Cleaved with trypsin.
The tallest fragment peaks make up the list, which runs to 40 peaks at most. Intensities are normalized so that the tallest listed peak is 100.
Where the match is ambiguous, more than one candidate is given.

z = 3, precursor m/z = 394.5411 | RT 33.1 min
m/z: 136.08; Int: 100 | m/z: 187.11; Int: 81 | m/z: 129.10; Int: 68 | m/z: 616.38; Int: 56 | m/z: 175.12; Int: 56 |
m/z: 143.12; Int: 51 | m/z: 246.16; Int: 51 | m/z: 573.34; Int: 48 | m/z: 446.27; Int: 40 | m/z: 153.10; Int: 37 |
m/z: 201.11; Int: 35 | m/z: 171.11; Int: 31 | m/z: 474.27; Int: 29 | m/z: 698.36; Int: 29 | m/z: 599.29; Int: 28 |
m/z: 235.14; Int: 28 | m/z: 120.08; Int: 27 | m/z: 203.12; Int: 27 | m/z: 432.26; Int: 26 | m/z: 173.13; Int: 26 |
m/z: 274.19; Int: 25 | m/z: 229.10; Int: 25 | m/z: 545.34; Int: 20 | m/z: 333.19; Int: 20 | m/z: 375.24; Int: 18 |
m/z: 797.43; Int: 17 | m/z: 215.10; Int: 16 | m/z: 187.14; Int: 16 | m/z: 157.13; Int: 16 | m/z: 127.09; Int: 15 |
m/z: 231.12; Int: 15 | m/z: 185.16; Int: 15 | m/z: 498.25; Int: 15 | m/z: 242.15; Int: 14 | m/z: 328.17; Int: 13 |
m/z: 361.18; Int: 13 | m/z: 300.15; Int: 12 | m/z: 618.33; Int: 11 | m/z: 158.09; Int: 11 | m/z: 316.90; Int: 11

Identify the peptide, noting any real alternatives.
GVPMVVTHDAR [near certain]

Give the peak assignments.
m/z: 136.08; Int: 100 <?> | m/z: 187.11; Int: 81 <?> | m/z: 129.10; Int: 68 <a(2)> | m/z: 616.38; Int: 56 <?> | m/z: 175.12; Int: 56 <y(1)> |
m/z: 143.12; Int: 51 <?> | m/z: 246.16; Int: 51 <y(2)> | m/z: 573.34; Int: 48 <?> | m/z: 446.27; Int: 40 <?> | m/z: 153.10; Int: 37 <?> |
m/z: 201.11; Int: 35 <?> | m/z: 171.11; Int: 31 <?> | m/z: 474.27; Int: 29 <?> | m/z: 698.36; Int: 29 <y(6)> | m/z: 599.29; Int: 28 <y(5)> |
m/z: 235.14; Int: 28 <?> | m/z: 120.08; Int: 27 <?> | m/z: 203.12; Int: 27 <?> | m/z: 432.26; Int: 26 <?> | m/z: 173.13; Int: 26 <?> |
m/z: 274.19; Int: 25 <?> | m/z: 229.10; Int: 25 <?> | m/z: 545.34; Int: 20 <?> | m/z: 333.19; Int: 20 <?> | m/z: 375.24; Int: 18 <?> |
m/z: 797.43; Int: 17 <y(7)> | m/z: 215.10; Int: 16 <?> | m/z: 187.14; Int: 16 <?> | m/z: 157.13; Int: 16 <?> | m/z: 127.09; Int: 15 <?> |
m/z: 231.12; Int: 15 <?> | m/z: 185.16; Int: 15 <?> | m/z: 498.25; Int: 15 <?> | m/z: 242.15; Int: 14 <?> | m/z: 328.17; Int: 13 <int VPM> |
m/z: 361.18; Int: 13 <y(3)> | m/z: 300.15; Int: 12 <y(5)++> | m/z: 618.33; Int: 11 <?> | m/z: 158.09; Int: 11 <y(1)-NH3> | m/z: 316.90; Int: 11 <?>